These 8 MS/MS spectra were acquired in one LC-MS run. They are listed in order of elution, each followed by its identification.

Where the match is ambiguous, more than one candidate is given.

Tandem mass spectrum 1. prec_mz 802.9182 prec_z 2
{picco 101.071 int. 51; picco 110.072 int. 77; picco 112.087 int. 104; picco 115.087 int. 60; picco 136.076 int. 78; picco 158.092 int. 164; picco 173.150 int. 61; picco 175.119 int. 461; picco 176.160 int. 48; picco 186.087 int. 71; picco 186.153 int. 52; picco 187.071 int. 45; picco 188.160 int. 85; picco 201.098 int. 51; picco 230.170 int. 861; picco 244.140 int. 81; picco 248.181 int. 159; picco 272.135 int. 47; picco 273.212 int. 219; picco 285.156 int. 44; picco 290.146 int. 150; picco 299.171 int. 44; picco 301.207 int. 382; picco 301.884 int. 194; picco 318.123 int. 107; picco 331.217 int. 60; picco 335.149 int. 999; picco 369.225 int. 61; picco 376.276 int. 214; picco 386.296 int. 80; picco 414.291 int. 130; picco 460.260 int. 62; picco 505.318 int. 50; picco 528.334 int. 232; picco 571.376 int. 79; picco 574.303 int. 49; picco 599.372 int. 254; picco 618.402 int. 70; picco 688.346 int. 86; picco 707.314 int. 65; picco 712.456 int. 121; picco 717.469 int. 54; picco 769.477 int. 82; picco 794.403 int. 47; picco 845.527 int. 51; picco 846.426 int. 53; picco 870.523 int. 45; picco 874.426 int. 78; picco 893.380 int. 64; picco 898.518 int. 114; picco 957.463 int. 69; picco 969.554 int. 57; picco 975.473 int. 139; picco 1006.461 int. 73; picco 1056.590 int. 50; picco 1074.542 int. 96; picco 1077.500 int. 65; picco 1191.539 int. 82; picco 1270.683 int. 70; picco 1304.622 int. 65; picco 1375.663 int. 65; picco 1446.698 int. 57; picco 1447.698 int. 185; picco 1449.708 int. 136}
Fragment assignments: {"335.149": "y_2", "230.170": "intact tag", "175.119": "y_1", "301.207": "b_1", "599.372": "b_4", "528.334": "b_3", "273.212": "a_1", "158.092": "y_1-NH3", "414.291": "b_2", "712.456": "b_5", "898.518": "b_7", "318.123": "y_2-NH3", "112.087": "immonium R-NH3", "1191.539": "y_11", "769.477": "b_6", "386.296": "a_2", "571.376": "a_4", "1006.461": "y_9", "186.087": "NA internal", "1270.683": "b_11", "1077.500": "y_10", "1304.622": "y_12", "707.314": "y_6", "893.380": "y_8", "969.554": "b_8", "1056.590": "b_9", "794.403": "p-NH3^2+", "870.523": "a_7", "187.071": "GE internal", "299.171": "INA internal"}
Peptide call: [+229.1629]-AINALGEASVDC[+57.0215]R
How sure: 99%

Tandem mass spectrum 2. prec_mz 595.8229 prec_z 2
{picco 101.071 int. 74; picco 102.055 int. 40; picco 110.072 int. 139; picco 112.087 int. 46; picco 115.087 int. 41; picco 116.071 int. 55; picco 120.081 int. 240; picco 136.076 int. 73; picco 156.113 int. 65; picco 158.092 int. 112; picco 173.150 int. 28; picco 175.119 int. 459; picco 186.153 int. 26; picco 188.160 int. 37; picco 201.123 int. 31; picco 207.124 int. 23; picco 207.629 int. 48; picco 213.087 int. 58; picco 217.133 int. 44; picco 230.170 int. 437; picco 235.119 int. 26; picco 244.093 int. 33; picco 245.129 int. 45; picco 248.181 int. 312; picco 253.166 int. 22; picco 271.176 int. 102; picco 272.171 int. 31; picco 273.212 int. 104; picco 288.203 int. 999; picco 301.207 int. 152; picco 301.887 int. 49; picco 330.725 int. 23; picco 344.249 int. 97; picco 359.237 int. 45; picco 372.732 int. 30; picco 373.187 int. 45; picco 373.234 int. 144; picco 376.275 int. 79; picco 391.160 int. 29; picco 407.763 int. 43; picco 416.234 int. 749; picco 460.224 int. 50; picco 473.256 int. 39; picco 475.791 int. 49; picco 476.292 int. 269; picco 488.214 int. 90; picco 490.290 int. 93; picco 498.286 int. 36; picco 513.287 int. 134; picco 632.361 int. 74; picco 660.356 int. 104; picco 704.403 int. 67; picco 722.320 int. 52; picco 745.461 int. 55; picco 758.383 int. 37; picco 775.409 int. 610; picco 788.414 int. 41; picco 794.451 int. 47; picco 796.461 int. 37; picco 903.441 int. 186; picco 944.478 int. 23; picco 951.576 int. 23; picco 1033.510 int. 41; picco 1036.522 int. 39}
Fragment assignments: {"288.203": "y_2", "416.234": "b_2", "775.409": "y_6", "175.119": "y_1", "230.170": "intact tag", "120.081": "immonium F", "903.441": "b_6", "301.207": "b_1", "513.287": "b_3", "158.092": "y_1-NH3", "660.356": "b_4", "273.212": "a_1", "271.176": "y_2-NH3", "488.214": "DPFQ internal", "101.071": "immonium Q", "632.361": "a_4", "213.087": "DP internal", "112.087": "immonium R-NH3", "245.129": "PF internal", "373.187": "PFQ internal", "217.133": "PF-CO internal", "788.414": "b_5", "758.383": "y_6-NH3", "244.093": "QD internal", "391.160": "FQD internal"}
Peptide call: [+229.1629]-ADPFQDLR
How sure: 99%

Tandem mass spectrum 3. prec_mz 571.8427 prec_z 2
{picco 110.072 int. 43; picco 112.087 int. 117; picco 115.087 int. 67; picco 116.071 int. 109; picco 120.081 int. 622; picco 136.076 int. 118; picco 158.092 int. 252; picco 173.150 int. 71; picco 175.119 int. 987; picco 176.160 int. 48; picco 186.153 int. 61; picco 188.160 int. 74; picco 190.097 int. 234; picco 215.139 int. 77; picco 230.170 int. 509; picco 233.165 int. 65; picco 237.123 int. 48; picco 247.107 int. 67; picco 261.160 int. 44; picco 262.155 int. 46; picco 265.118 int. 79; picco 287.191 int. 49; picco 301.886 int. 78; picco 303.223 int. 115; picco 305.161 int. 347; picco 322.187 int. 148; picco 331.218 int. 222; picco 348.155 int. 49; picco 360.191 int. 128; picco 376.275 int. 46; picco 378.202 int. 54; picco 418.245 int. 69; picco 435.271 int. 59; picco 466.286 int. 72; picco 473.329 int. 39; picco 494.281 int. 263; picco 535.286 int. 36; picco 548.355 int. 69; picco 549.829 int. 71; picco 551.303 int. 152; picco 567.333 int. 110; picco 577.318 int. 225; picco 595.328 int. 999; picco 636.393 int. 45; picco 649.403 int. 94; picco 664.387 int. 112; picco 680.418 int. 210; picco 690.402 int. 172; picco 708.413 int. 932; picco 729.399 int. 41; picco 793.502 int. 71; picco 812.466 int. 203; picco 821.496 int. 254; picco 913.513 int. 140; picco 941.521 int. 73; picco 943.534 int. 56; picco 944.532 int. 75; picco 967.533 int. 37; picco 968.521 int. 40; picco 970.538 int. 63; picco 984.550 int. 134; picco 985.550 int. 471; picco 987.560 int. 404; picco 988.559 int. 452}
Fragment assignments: {"595.328": "b_3", "175.119": "y_1", "708.413": "b_4", "120.081": "immonium F", "230.170": "intact tag", "305.161": "y_2-NH3", "494.281": "b_2", "821.496": "b_5", "158.092": "y_1-NH3", "577.318": "b_3-H2O", "331.218": "b_1", "680.418": "a_4", "812.466": "y_6", "690.402": "b_4-H2O", "322.187": "y_2", "360.191": "YTL-H2O internal", "136.076": "immonium Y", "112.087": "immonium R-NH3", "303.223": "a_1", "567.333": "a_3", "649.403": "y_5", "265.118": "YT internal", "215.139": "TL internal", "466.286": "a_2", "793.502": "a_5", "418.245": "y_3-NH3", "548.355": "y_4", "247.107": "YT-H2O internal", "233.165": "IF-CO internal", "435.271": "y_3", "378.202": "YTL internal", "237.123": "YT-CO internal", "261.160": "IF internal"}
Peptide call: [+229.1629]-TYTLIFR
How sure: 99%

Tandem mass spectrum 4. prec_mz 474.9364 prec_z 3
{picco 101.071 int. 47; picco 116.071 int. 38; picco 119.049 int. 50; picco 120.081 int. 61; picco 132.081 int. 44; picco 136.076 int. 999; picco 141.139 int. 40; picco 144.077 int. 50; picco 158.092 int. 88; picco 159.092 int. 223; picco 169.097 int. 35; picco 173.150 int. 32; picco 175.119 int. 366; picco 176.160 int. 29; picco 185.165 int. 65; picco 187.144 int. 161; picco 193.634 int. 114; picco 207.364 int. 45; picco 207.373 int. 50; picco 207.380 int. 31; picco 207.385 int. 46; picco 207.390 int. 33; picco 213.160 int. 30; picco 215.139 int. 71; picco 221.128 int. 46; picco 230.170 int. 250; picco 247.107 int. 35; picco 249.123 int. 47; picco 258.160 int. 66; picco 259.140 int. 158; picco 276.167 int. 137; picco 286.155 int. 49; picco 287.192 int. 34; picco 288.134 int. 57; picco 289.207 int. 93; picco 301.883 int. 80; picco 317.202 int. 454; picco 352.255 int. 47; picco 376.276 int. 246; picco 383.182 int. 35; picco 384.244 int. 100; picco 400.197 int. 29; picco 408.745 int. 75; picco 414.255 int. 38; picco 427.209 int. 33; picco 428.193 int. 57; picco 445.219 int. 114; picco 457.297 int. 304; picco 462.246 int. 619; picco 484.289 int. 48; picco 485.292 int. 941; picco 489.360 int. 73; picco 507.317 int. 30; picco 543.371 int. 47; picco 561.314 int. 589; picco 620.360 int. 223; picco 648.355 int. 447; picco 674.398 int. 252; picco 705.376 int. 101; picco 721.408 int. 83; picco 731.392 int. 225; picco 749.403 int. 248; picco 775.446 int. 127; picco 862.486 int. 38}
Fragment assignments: {"136.076": "immonium Y", "485.292": "b_3", "462.246": "y_3", "561.314": "y_4", "317.202": "b_1", "648.355": "b_4", "175.119": "y_1", "457.297": "a_3", "674.398": "y_5", "230.170": "intact tag", "749.403": "b_5", "731.392": "b_5-H2O", "620.360": "a_4", "159.092": "immonium W", "187.144": "TL-CO internal", "259.140": "y_2-NH3", "276.167": "y_2", "775.446": "y_6", "445.219": "y_3-NH3", "289.207": "a_1", "158.092": "y_1-NH3", "721.408": "a_5", "215.139": "TL internal", "258.160": "VW-CO internal", "185.165": "LV-CO internal", "288.134": "WT internal", "286.155": "VW internal", "862.486": "b_6", "414.255": "b_2", "169.097": "PA internal", "213.160": "LV internal"}
Peptide call: [+229.1629]-SPAYTLVWTR
How sure: 99%

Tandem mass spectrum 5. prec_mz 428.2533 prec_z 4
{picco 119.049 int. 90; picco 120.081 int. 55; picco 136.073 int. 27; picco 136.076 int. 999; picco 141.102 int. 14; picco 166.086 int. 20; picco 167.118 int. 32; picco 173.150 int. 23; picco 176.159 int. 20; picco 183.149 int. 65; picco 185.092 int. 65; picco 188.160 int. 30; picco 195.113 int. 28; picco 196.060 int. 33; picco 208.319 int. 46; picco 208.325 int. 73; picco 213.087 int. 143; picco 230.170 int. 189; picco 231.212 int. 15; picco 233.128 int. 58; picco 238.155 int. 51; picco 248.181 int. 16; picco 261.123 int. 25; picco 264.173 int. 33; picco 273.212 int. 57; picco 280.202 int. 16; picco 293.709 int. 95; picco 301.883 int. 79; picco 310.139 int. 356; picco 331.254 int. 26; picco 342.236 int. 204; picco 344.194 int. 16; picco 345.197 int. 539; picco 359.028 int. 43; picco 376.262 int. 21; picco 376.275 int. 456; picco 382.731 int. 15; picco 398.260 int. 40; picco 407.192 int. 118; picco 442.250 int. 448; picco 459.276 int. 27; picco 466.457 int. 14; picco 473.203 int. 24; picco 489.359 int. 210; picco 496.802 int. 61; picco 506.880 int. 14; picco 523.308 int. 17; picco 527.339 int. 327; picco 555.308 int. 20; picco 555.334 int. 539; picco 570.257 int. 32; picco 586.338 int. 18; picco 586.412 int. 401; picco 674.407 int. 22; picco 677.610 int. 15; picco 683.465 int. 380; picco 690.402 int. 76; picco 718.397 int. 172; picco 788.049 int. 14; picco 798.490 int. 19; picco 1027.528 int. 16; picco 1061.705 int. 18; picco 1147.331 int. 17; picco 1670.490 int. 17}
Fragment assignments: {"136.076": "immonium Y", "345.197": "b_1", "555.334": "b_3", "376.275": "y_1", "442.250": "b_2", "586.412": "y_3", "683.465": "y_4", "310.139": "PPD internal", "527.339": "a_3", "489.359": "y_2", "342.236": "y_4^2+", "230.170": "intact tag", "718.397": "b_4", "213.087": "PD internal", "407.192": "PPDP internal", "293.709": "y_3^2+", "690.402": "a_4", "185.092": "PD-CO internal", "496.802": "y_7^2+", "233.128": "YP-CO internal", "167.118": "PP-CO internal", "195.113": "PP internal", "261.123": "YP internal", "473.203": "YPPD internal", "798.490": "y_5", "1027.528": "b_7"}
Peptide call: [+229.1629]-DPIYPPDPPIK[+229.1629]
How sure: 99%

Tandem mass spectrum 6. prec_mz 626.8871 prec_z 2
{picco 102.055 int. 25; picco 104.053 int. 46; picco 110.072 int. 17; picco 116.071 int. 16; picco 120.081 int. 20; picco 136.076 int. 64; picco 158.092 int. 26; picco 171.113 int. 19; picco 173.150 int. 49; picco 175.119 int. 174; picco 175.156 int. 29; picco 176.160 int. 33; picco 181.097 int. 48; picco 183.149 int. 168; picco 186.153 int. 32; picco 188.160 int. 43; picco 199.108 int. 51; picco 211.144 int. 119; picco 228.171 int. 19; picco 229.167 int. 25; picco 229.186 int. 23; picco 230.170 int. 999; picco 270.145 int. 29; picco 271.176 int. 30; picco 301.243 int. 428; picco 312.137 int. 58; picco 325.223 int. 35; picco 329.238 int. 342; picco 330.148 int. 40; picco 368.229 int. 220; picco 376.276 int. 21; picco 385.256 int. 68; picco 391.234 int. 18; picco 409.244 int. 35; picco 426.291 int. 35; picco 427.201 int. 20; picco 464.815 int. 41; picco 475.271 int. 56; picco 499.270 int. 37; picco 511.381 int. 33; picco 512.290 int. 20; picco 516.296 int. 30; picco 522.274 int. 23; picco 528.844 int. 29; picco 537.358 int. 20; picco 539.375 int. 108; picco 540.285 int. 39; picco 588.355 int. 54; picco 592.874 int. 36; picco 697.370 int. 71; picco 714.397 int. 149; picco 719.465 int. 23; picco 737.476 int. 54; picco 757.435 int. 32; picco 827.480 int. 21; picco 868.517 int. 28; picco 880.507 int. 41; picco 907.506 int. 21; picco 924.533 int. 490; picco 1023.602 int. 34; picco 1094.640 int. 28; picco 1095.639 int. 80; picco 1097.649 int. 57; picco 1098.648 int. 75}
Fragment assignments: {"230.170": "intact tag", "924.533": "y_8", "301.243": "a_1", "329.238": "b_1", "368.229": "y_3-NH3", "175.119": "y_1", "183.149": "PI-CO internal", "714.397": "y_6", "211.144": "PI internal", "539.375": "b_3", "697.370": "y_6-NH3", "385.256": "y_3", "312.137": "PTM-H2O internal", "737.476": "b_5", "199.108": "PT internal", "181.097": "PT-H2O internal", "104.053": "immonium M", "330.148": "PTM internal", "540.285": "PIPTM internal", "499.270": "y_4-NH3", "409.244": "PIPT internal", "426.291": "b_2", "511.381": "a_3", "516.296": "y_4", "271.176": "y_2-NH3", "868.517": "b_6", "158.092": "y_1-NH3", "719.465": "b_5-H2O", "907.506": "y_8-NH3", "827.480": "y_7", "427.201": "PTMP internal", "171.113": "PT-CO internal"}
Peptide call: [+229.1629]-VPIPTMPIR
How sure: 99%

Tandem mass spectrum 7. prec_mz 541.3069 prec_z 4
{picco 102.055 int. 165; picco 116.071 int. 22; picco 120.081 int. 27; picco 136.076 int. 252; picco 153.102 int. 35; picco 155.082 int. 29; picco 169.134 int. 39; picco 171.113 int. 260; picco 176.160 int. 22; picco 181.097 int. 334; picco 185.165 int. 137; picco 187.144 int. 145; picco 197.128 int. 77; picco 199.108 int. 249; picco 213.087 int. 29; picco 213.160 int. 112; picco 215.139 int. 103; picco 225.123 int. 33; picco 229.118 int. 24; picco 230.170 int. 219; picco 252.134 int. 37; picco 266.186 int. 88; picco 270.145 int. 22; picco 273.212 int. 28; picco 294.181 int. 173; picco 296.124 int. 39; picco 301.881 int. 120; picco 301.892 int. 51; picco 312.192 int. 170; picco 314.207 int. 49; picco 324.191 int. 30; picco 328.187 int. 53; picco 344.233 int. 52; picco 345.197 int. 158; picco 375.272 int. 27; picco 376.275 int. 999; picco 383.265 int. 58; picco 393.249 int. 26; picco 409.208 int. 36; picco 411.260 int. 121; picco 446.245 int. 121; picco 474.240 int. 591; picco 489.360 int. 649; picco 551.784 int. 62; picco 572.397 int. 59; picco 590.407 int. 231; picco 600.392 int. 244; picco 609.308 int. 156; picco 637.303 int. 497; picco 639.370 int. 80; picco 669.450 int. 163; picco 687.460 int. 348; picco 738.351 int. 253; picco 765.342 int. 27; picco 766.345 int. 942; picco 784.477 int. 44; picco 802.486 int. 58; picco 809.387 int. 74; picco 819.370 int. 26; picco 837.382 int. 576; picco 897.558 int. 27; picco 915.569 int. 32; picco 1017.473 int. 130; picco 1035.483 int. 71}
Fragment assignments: {"376.275": "y_1", "766.345": "b_4", "489.360": "y_2", "474.240": "b_2", "837.382": "b_5", "637.303": "b_3", "687.460": "y_4", "181.097": "PT-H2O internal", "171.113": "PT-CO internal", "738.351": "a_4", "136.076": "immonium Y", "199.108": "PT internal", "590.407": "y_3", "230.170": "intact tag", "294.181": "PTI-H2O internal", "312.192": "PTI internal", "102.055": "immonium E", "669.450": "y_4-H2O", "345.197": "b_1", "609.308": "a_3", "187.144": "TI-CO internal", "185.165": "IV-CO internal", "1017.473": "b_7-H2O", "446.245": "a_2", "411.260": "PTIV internal", "213.160": "IV internal", "215.139": "TI internal", "639.370": "PTIVLD internal", "197.128": "TI-H2O internal", "809.387": "a_5", "1035.483": "b_7", "572.397": "y_3-H2O", "802.486": "y_5", "328.187": "VLD internal", "344.233": "y_4^2+", "314.207": "TIV internal", "784.477": "y_5-H2O", "252.134": "APT-H2O internal", "915.569": "y_6", "213.087": "DP internal", "897.558": "y_6-H2O", "819.370": "b_5-H2O", "229.118": "LD internal", "270.145": "APT internal"}
Peptide call: [+229.1629]-DEYEAPTIVLDPTIK[+229.1629]
How sure: 99%

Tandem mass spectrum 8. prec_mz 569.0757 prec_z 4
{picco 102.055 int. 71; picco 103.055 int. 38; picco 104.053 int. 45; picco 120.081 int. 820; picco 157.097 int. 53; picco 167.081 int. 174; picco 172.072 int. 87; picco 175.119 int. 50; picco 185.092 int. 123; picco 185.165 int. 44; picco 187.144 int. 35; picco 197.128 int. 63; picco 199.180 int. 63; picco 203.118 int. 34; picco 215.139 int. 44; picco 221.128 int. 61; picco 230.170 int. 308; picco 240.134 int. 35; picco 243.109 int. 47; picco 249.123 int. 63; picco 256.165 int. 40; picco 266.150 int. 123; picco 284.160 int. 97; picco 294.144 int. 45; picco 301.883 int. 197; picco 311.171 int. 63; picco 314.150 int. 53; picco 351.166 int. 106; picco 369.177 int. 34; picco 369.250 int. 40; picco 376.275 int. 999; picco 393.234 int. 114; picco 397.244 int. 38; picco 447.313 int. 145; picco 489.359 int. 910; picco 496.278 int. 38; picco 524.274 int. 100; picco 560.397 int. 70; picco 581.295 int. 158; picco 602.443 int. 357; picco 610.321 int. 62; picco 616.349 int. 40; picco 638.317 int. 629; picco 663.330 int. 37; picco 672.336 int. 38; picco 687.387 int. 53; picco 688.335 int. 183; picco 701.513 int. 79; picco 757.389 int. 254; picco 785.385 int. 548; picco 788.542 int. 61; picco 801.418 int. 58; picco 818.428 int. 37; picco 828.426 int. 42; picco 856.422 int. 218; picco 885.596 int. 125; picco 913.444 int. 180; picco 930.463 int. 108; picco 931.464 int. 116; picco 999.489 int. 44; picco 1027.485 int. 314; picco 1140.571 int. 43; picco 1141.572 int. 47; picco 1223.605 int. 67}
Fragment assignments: {"376.275": "y_1", "489.359": "y_2", "120.081": "immonium F", "638.317": "b_4", "785.385": "b_5", "602.443": "y_3", "1027.485": "b_8", "230.170": "intact tag", "757.389": "a_5", "856.422": "b_6", "913.444": "b_7", "167.081": "PS-H2O internal", "581.295": "b_3", "885.596": "y_6", "266.150": "PSV-H2O internal", "185.092": "PS internal", "393.234": "b_1", "524.274": "b_2", "284.160": "PSV internal", "172.072": "GN internal", "701.513": "y_4", "1223.605": "b_10-H2O", "197.128": "IT-H2O internal", "249.123": "TF internal", "610.321": "a_4", "221.128": "TF-CO internal", "788.542": "y_5", "157.097": "PS-CO internal", "243.109": "AGN internal", "1141.572": "b_9 13C", "104.053": "immonium M", "999.489": "a_8", "215.139": "IT internal", "1140.571": "b_9", "828.426": "a_6", "496.278": "a_2", "397.244": "PSVI internal", "187.144": "IT-CO internal"}
Peptide call: [+229.1629]-YMGGFAGNITFPSVILK[+229.1629]
How sure: 99%

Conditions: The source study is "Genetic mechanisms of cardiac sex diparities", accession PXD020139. Sample source (organism): Mus musculus. Sample conditions: material: heart; mixed conditions: sexes and strains or genotypes in one TMT set; fraction: 3. Protease used: trypsin. Instrument: Q Exactive HF; fragmentation: HCD.